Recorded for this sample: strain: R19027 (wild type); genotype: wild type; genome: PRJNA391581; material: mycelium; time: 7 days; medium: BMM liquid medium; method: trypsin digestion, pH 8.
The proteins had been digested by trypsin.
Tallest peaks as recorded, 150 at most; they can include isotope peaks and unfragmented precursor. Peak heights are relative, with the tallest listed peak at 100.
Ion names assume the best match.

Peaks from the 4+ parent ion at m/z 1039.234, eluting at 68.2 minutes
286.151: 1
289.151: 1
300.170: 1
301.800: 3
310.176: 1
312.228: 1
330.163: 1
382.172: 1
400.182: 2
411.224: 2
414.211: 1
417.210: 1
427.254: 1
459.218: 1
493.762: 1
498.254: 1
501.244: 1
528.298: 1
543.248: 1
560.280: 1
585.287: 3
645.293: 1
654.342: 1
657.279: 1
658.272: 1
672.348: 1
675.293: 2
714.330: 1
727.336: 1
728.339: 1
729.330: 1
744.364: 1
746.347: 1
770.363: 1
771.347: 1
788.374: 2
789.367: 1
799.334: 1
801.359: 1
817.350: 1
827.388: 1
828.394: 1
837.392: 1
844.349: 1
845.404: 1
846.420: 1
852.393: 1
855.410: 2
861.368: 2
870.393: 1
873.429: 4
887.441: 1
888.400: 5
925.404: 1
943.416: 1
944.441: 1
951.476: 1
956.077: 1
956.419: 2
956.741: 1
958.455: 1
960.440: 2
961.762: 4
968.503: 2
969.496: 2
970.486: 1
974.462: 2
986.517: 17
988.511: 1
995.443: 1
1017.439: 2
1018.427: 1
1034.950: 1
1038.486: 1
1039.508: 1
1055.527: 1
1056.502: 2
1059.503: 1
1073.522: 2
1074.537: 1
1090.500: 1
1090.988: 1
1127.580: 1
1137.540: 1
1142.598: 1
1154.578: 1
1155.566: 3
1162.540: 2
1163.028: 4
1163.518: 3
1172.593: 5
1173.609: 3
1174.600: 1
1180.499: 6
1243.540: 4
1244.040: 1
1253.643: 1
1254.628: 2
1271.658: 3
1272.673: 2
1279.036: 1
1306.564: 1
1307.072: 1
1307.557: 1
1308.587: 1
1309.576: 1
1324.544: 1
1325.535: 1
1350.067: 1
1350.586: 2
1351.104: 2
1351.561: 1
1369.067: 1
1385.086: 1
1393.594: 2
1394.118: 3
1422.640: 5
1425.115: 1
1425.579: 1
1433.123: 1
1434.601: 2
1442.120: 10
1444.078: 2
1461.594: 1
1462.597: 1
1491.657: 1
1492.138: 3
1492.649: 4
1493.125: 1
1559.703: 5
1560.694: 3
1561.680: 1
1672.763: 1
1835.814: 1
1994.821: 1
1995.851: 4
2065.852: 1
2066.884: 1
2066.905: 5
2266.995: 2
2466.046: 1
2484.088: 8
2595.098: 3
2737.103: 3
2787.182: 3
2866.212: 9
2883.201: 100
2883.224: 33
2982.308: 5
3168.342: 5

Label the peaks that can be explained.
  310.176 y2
  411.224 y3
  498.254 y4
  585.287 y5
  714.330 y6
  801.359 y7
  888.400 y8
  1017.439 y9
  1180.499 y10
  1308.587 y11
  1422.640 y12
  1559.703 y13
  1672.763 y14
  1835.814 y15
  1995.851 y16
  2066.905 y17
  1090.500 y18++
  727.336 y18+++
  2266.995 y19
  1162.540 y20++
  2484.088 y21
  1306.564 y22++
  1350.067 y23++
  1393.594 y24++
  2883.224 y25
  1442.120 y25++
  961.762 y25+++
  2982.308 y26
  1491.657 y26++
  3168.342 y27
  312.228 b3
  427.254 b4
  528.298 b5
  672.348 b7
  873.429 b9
  986.517 b10
  1172.593 b11
  1271.658 b12
  870.393 y8-H2O
  771.347 y13-H2O++
  828.394 y14-NH3++
  2466.046 y21-H2O
  2595.098 y22-NH3
  1385.086 y24-NH3++
  2866.212 y25-NH3
  1433.123 y25-H2O++
  654.342 b7-H2O
  855.410 b9-H2O
  968.503 b10-H2O
  969.496 b10-NH3
  1154.578 b11-H2O
  1155.566 b11-NH3
  1253.643 b12-H2O
  1254.628 b12-NH3
  300.170 LW internal
  330.163 LDT internal
  400.182 PSSQ internal
  414.211 NLW internal
  501.244 SNLW internal
  1272.673 b12 isotope
  1307.072 y22++ isotope
  1560.694 y13 isotope

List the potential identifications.
  VVLDTGSSNLWVPSSQC(+57.02)GSIAC(+57.02)YLHNKYESSESSTYK [0.99]

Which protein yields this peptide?
Peptidase A1 domain-containing protein (SMACR_03712, A0A8S8ZYK3), residues 100 to 136.

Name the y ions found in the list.
y2, y3, y4, y5, y6, y7, y8, y9, y10, y11, y12, y13, y14, y15, y16, y17, y18, y19, y20, y21, y22, y23, y24, y25, y26 and y27.

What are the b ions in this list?
b3, b4, b5, b7, b9, b10, b11 and b12.